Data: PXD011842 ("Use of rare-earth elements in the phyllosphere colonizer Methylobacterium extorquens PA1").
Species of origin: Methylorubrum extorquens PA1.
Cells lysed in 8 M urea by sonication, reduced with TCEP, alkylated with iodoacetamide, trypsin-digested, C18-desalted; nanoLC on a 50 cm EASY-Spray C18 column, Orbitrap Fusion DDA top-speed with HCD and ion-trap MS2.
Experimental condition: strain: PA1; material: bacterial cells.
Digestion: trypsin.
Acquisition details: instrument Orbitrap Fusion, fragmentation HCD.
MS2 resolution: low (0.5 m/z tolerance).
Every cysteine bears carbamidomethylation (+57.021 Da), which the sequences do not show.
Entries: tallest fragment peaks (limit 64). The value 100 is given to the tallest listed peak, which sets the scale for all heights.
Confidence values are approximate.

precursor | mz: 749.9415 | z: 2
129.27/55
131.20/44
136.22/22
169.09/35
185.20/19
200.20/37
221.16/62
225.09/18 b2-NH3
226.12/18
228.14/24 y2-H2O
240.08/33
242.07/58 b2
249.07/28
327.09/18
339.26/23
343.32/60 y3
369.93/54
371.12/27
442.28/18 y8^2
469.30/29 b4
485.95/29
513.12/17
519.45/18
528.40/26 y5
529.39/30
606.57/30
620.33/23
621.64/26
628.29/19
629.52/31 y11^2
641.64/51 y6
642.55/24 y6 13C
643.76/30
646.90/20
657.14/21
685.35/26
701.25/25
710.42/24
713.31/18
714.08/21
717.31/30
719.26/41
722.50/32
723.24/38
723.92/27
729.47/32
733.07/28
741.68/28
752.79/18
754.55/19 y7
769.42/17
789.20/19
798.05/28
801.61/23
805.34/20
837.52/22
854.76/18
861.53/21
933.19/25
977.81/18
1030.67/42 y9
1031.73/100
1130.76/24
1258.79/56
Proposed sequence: LQQVFEIIGKPAR
Estimated probability: 50%
Lower-ranked matches: LQQVFELIGKPAR, 50%
Measured neutral mass: 1497.868 Da